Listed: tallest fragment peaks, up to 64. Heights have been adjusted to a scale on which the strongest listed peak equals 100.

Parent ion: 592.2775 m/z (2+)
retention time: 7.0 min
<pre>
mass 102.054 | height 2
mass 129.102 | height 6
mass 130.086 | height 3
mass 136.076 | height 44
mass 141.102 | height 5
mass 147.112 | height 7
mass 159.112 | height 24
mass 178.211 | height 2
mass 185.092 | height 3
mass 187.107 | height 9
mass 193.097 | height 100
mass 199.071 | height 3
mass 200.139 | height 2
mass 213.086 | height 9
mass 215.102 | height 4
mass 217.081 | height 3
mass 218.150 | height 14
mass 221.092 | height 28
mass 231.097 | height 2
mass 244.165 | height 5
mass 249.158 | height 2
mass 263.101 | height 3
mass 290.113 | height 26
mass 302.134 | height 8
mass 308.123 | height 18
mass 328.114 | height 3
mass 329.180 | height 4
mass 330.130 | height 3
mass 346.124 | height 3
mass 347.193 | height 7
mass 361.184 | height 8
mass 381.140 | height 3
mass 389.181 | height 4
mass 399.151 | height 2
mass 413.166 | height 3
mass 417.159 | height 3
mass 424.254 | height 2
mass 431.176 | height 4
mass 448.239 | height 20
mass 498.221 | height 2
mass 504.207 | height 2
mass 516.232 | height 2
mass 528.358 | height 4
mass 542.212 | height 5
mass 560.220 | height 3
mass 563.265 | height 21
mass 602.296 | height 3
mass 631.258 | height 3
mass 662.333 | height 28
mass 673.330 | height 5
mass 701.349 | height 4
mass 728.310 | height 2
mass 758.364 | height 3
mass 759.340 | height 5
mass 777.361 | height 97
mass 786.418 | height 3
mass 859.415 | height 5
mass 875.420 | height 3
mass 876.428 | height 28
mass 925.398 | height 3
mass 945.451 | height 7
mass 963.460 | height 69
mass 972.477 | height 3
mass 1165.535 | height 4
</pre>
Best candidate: GYSVDVDTEAK
Confidence in the match: very strong
PTMs: none
Chemical formula: C50H78N12O21
Precursor mass error: -0.0 ppm
Share of listed intensity explained: 86%
Neutral mass: 1182.540 Da
Marked peaks: 193.097 (a(2)), 777.361 (y(7)), 963.460 (y(9)), 136.076 (immonium Y), 662.333 (y(6)), 876.428 (y(8)), 221.092 (b(2)), 290.113 (b(3)-H2O), 159.112 (SV-CO internal), 563.265 (y(5)), 448.239 (y(4)), 308.123 (b(3)), 218.150 (y(2)), 187.107 (SV internal), 213.086 (TE-H2O internal), 302.134 (SVD internal), 147.112 (y(1)), 945.451 (y(9)-H2O), 347.193 (y(3)), 129.102 (y(1)-H2O), 389.181 (y(7) 2+), 329.180 (y(3)-H2O), 215.102 (VD internal), 431.176 (DVDT internal), 330.130 (DVD internal), 217.081 (DT internal), 346.124 (DTE internal), 328.114 (DTE-H2O internal), 199.071 (DT-H2O internal), 417.159 (DTEA internal), 130.086 (y(1)-NH3), 231.097 (TE internal), 102.054 (immonium E), 504.207 (b(5)-H2O), 200.139 (y(2)-H2O)

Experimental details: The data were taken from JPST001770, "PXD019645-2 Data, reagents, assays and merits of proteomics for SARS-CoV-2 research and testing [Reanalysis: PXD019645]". Proteins were digested with trypsin. Instrument of acquisition: Orbitrap Fusion Lumos.